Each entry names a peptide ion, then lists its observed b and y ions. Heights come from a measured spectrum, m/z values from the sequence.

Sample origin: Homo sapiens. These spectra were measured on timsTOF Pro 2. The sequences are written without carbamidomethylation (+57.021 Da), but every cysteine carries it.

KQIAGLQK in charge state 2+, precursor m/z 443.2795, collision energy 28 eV
498.303,1000 b5
611.388,976 b6
739.446,310 b7
275.171,105 y2
257.161,87 b2
757.457,75 y7
388.255,53 y3
516.314,37 y5
629.398,37 y6

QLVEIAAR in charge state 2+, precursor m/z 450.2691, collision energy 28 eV
559.320,1000 y5
658.388,586 y6
430.277,543 y4
317.193,343 y3
771.472,314 y7

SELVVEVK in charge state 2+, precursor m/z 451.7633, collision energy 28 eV
246.181,1000 y2
375.224,885 y3
474.292,885 y4
573.361,625 y5
686.445,548 y6

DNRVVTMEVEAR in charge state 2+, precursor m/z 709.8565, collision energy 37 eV
386.178,1000 b3
1244.594,874 b11
945.446,734 b8
474.267,722 y4
375.199,633 y3
485.247,443 b4
246.156,418 y2
584.315,418 b5
1173.557,316 b10
934.466,304 y8
1033.535,304 y9
835.398,291 y7
816.403,266 b7

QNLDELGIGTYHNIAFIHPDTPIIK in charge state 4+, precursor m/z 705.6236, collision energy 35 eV
590.840,1000 y10++
783.461,708 y7
626.358,583 y11++
470.334,500 y4
1033.604,458 y9
460.764,312 y8++
571.381,208 y5

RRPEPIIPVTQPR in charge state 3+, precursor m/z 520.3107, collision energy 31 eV
375.224,1000 b6++
501.278,657 y4
697.399,555 y6
272.172,496 y2
431.767,438 b7++
318.682,431 b5++
313.210,409 b2
580.351,387 b10++
480.293,365 b8++
349.203,343 y6++
749.442,314 b6
810.483,285 y7
529.827,241 b9++
644.380,234 b11++
405.745,204 y7++
270.156,153 b4++
600.346,146 y5
636.358,80 b5
862.526,80 b7
1020.620,80 y9

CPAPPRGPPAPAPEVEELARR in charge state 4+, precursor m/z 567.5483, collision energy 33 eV
549.799,1000 y9++
322.696,659 y5++
794.926,539 y15++
501.253,308 b10++
258.091,253 b2
1266.680,253 y11
436.751,121 y7++
402.257,110 y3
1001.499,110 b10

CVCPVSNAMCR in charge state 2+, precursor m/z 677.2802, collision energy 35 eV
934.423,1000 y8
260.106,635 b2
420.137,542 b3
1094.454,500 y9
738.302,490 y6
837.371,458 y7
616.258,448 b5
466.190,344 y3
1193.522,281 y10
335.150,229 y2
651.270,219 y5
537.227,125 y4

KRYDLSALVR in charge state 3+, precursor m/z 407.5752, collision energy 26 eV
448.267,1000 b3
545.341,964 y5
387.271,945 y3
676.378,927 b5
458.309,545 y4
563.294,182 b4
658.425,182 y6

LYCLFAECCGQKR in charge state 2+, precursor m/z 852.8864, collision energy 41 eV
808.355,1000 y6
1155.503,521 y9
550.269,500 b4
1428.618,479 y11
437.185,417 b3
937.398,229 y7
1008.435,229 y8

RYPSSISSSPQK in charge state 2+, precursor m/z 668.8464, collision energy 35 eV
372.224,1000 y3
591.289,973 b5
965.469,835 b9
878.437,688 b8
633.320,651 y6
704.373,486 b6
546.288,413 y5
1190.580,413 b11
417.224,367 b3
833.436,358 y8
920.468,321 y9
1180.584,293 y11
746.404,128 y7
275.171,101 y2
1017.521,101 y10
459.256,92 y4
791.405,92 b7

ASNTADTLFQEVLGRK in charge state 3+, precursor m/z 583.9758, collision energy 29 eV
488.782,1000 y8++
572.388,819 y5
796.426,807 y14++
545.324,771 y9++
374.167,759 b4
688.880,675 y12++
595.848,650 y10++
653.362,639 y11++
976.557,626 y8
701.430,494 y6
473.319,349 y4
360.235,325 y3
1305.716,325 y11
445.204,313 b5
739.404,301 y13++
1089.641,277 y9
829.489,133 y7
303.214,120 y2
1376.753,120 y12